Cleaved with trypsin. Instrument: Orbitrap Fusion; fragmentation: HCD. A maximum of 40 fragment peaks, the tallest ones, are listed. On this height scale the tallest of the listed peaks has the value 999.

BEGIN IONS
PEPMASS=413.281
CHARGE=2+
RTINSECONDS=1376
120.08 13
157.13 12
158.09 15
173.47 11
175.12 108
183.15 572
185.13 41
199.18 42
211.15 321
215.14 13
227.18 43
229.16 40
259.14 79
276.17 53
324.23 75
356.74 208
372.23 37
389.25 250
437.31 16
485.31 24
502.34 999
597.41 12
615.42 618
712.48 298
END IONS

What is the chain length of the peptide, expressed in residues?
Number of residues: 7.

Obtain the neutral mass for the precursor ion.
Subtract 1.00728 from the m/z and multiply the result by 2: 824.547 Da.

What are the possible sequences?
LPIIITR (99%)

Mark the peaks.
502.34: y4
615.42: y5
183.15: a2
211.15: b2
712.48: y6
389.25: y3
356.74: y6(2+)
175.12: y1
259.14: y2-NH3
324.23: b3
276.17: y2
227.18: internal II
199.18: internal II-CO
372.23: y3-NH3
485.31: y4-NH3
437.31: b4
158.09: y1-NH3
215.14: internal IT
597.41: y5-H2O